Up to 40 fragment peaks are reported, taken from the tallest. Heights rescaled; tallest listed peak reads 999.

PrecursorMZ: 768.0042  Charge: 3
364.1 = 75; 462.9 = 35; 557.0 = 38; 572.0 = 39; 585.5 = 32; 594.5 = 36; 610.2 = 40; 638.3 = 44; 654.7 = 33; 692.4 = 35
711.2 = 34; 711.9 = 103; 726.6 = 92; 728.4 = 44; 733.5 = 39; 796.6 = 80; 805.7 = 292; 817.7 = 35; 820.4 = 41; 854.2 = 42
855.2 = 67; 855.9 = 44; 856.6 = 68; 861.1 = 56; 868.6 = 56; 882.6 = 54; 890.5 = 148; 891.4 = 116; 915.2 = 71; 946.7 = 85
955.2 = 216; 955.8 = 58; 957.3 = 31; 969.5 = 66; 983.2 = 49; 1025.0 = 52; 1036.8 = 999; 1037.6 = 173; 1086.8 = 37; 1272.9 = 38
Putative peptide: TQYEAVASSN[+0.9840]MHEAEEWYR - 0.55 or TQYEAVASSNMHEAEEWYR picked at isotope +1 - 0.25 or none of these - 0.20
Precursor neutral mass: 2300.991 Da
Annotated peaks, taking the likeliest candidate: b6 at 692.4, y11 2+ at 726.6, y13 2+ at 805.7, y16-H2O 2+ or y16-NH3 2+ at 946.7, y16 2+ at 955.2, b17 2+ at 983.2, y17 2+ at 1036.8

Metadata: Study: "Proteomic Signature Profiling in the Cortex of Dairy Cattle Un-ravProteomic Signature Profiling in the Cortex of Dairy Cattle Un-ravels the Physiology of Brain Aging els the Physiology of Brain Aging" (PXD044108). This sample is of Bos taurus origin. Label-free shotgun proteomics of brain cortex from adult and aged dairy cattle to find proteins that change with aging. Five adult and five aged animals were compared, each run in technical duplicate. Proteolysis was carried out with trypsin. Spectra from LTQ Orbitrap, fragmentation method CID. MS2 resolution: low (0.5 m/z tolerance).